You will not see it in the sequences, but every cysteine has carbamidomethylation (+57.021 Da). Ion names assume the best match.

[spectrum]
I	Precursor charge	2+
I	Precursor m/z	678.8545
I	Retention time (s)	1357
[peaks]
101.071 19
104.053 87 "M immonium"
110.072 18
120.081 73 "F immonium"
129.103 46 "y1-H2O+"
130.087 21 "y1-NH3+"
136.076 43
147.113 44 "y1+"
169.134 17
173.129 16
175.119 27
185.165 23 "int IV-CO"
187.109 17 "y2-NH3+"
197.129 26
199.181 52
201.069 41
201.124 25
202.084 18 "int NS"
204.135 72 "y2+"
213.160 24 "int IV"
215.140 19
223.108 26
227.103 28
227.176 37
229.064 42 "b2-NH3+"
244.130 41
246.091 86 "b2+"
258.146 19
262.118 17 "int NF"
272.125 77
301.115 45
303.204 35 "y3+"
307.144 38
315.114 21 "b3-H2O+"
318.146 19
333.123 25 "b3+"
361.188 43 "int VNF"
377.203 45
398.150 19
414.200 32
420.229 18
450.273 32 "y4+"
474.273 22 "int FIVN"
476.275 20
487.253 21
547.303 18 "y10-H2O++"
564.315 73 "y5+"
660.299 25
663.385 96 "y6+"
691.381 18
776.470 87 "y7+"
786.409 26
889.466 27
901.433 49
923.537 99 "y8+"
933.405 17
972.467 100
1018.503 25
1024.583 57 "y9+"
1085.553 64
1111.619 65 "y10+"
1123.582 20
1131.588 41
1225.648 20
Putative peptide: MNSTFIVNFVGK [very high, 99%]
PTMs: none; Molecular formula: C62H97N15O17S; Theoretical neutral mass: 1355.6908 Da; Explained intensity: 50%; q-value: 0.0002; Protein: Glycine cleavage system transcriptional repressor (VC_1249, Q9KSK7); Position in protein: 1-12; Observed mass: 1355.694 Da; Residues whose order the peaks leave open: M1-N2
Probable second peptide in the scan: DGVIADFYVTEK [z=2] - b3+ 272.125, y3+ 377.203, y4+ 476.275, y6+ 786.409, y7+ 901.433, y8+ 972.467, y9+ 1085.553

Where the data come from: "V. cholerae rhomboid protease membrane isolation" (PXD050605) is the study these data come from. The sample was prepared from Vibrio cholerae O1 biovar El Tor str. N16961. The sample: strain: N16961; material: membrane fraction; fraction: gel band 10. The sample was digested using trypsin. The instrument in this experiment was Orbitrap Fusion Lumos.